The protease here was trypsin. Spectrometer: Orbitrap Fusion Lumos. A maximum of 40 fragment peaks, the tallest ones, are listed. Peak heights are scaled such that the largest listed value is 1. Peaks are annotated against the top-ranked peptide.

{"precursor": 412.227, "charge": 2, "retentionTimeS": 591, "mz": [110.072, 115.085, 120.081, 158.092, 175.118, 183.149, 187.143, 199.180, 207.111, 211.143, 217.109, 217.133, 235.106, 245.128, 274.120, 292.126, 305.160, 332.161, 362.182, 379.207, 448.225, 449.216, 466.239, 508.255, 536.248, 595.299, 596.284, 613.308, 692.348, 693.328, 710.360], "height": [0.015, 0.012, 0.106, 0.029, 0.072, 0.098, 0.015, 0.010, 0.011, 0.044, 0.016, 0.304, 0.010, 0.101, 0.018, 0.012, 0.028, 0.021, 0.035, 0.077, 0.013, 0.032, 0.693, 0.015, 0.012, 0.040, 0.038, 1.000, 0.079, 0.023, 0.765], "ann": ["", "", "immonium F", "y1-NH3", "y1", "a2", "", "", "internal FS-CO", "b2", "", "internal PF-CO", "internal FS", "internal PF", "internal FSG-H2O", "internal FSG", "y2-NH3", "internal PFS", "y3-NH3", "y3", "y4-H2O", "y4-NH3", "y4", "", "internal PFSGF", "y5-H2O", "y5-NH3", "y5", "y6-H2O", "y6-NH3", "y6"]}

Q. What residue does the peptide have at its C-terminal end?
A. That is arginine (R).

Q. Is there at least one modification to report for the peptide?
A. No, none.

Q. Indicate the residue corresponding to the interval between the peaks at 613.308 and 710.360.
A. The residue matching the gap of 97.052 is proline (P), residue mass 97.053.

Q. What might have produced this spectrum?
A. LPFSGFR, 0.99